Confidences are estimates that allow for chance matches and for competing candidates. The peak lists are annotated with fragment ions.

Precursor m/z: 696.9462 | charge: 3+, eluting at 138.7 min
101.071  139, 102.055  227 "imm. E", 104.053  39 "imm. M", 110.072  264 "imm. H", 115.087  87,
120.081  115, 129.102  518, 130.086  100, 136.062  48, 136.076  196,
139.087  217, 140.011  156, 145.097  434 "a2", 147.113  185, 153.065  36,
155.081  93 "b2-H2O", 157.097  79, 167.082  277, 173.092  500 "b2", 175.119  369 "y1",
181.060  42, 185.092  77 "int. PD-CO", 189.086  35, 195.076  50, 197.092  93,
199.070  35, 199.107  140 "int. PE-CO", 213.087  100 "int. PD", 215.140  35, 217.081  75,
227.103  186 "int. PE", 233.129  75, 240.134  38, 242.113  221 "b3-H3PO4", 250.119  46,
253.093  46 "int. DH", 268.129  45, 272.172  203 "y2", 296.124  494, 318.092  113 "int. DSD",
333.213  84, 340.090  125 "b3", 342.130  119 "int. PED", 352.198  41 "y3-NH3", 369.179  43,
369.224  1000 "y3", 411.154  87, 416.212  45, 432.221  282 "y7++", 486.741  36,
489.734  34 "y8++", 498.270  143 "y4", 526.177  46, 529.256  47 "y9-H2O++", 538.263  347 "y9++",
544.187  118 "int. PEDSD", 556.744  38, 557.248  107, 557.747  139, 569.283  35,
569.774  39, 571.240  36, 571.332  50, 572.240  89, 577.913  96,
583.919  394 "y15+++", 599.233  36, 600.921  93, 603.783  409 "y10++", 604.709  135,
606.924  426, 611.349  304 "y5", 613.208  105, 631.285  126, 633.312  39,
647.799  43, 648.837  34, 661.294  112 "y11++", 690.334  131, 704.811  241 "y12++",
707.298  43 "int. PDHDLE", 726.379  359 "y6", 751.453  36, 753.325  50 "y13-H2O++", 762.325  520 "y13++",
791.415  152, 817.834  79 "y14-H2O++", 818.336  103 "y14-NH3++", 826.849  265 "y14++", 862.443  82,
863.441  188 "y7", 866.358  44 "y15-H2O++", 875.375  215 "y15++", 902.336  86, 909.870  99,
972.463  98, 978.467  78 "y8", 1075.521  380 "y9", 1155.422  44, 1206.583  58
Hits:
- TAS(ph)PEDSDMPDHDLEPPR, 0.98
Molecular formula: C82H126N23O37PS
Calculated monoisotopic mass: 2087.8143 Da
Mass error: +1.2 ppm
Share of listed intensity explained: 60%
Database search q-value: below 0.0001
Source protein: E3 ubiquitin-protein ligase UBR5 (UBR5, O95071)
Organism: Homo sapiens
Observed mass: 2087.817 Da

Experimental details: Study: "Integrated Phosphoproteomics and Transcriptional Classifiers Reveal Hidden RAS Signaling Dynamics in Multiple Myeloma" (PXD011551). Derived from Homo sapiens. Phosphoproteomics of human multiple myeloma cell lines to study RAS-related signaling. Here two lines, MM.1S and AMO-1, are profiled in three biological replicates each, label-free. Enzyme used for proteolysis: trypsin. Which instrument and fragmentation? Q Exactive Plus and HCD.